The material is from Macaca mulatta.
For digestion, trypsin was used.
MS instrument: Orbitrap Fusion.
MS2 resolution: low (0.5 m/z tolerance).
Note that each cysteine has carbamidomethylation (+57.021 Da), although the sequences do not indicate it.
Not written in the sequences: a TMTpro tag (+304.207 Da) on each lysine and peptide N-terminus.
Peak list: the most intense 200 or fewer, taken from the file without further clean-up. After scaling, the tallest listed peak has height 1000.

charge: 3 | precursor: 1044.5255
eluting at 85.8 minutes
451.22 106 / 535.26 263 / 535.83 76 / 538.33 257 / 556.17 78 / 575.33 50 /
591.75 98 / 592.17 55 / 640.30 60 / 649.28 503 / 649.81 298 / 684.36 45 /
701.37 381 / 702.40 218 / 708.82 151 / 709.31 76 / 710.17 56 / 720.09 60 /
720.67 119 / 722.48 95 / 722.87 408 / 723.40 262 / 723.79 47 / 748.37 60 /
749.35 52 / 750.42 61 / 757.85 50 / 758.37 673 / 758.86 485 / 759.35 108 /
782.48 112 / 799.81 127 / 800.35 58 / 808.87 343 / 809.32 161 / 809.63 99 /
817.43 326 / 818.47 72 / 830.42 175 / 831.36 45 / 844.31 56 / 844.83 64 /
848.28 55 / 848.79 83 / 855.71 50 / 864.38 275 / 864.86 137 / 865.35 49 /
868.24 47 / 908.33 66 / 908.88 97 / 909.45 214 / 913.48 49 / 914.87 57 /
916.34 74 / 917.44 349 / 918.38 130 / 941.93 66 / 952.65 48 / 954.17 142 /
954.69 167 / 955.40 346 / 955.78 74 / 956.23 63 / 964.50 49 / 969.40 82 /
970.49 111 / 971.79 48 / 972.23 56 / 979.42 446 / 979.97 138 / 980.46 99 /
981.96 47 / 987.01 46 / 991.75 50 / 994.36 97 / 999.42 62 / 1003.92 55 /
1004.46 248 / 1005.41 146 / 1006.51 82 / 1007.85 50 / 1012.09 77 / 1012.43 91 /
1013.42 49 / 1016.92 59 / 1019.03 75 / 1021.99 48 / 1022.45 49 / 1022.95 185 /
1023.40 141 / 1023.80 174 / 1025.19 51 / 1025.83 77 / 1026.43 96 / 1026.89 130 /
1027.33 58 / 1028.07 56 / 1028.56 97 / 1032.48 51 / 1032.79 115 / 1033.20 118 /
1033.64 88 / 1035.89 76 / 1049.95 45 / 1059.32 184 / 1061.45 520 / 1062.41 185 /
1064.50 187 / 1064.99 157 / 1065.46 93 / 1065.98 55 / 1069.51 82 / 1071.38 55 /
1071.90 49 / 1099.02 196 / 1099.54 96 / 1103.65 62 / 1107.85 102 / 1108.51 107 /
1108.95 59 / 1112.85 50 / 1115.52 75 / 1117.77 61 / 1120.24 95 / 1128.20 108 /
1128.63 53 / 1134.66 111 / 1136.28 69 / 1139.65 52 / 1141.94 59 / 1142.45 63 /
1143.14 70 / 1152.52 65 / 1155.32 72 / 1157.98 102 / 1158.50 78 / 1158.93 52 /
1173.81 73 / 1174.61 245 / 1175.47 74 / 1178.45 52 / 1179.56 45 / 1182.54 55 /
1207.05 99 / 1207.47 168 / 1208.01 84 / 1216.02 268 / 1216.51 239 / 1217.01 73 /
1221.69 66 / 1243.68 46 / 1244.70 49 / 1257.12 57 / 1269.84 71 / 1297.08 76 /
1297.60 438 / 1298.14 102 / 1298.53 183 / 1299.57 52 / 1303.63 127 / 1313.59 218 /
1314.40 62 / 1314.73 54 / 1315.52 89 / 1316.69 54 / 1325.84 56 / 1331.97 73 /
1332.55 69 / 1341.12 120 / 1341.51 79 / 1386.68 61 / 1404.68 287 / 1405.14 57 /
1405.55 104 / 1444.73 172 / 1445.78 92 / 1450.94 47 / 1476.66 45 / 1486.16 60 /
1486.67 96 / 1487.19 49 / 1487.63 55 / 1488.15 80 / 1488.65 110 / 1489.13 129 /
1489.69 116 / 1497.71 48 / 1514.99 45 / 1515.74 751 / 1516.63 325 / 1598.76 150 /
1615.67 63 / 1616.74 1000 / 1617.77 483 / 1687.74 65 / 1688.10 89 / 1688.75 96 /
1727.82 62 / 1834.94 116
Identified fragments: y1 at 451.22 | b7^2+ at 535.26 | y2 at 538.33 | a3 at 575.33 | b8^2+ at 591.75 | b9^2+ at 649.28 | y3 at 701.37 | b10^2+ at 722.87 | b11^2+ at 758.37 | y12^2+ at 808.87 | b5 at 817.43 | b5 isotope at 818.47 | y4 at 830.42 | y4 isotope at 831.36 | b13^2+ at 864.38 | b14^2+ at 914.87 | y5 at 917.44 | y5 isotope at 918.38 | b15-H2O^2+ at 970.49 | b15^2+ at 979.42 | y6 at 1004.46 | y6 isotope at 1005.41 | y7 at 1061.45 | y7 isotope at 1062.41 | b17^2+ at 1064.50 | b7 at 1069.51 | b18-H2O^2+ at 1099.02 | b18^2+ at 1108.51 | y18^2+ at 1157.98 | y8 at 1174.61 | y8 isotope at 1175.47 | b8 at 1182.54 | b20^2+ at 1216.51 | b9 or b21^2+ at 1297.60 | y9 at 1303.63 | b22^2+ at 1341.12 | y10-H2O at 1386.68 | y10 at 1404.68 | b10 at 1444.73 | b10 isotope at 1445.78 | b11 at 1515.74 | b11 isotope at 1516.63 | y12-H2O at 1598.76 | y12 at 1616.74 | y12 isotope at 1617.77 | y13 at 1687.74 | b13 at 1727.82 | y14 at 1834.94
Matches:
1. GQIVDHDLDFAPDTELGSSEYSK - firm, 99%
Monoisotopic mass: 3130.5592 Da; Mass error: -1.4 ppm; Explained intensity: 46%; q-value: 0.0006; Observed mass: 3130.555 Da; Cleavage: one end was not made by the enzyme; Order not fixed by the main ion series: G1-D5, H6-D7, P12-D13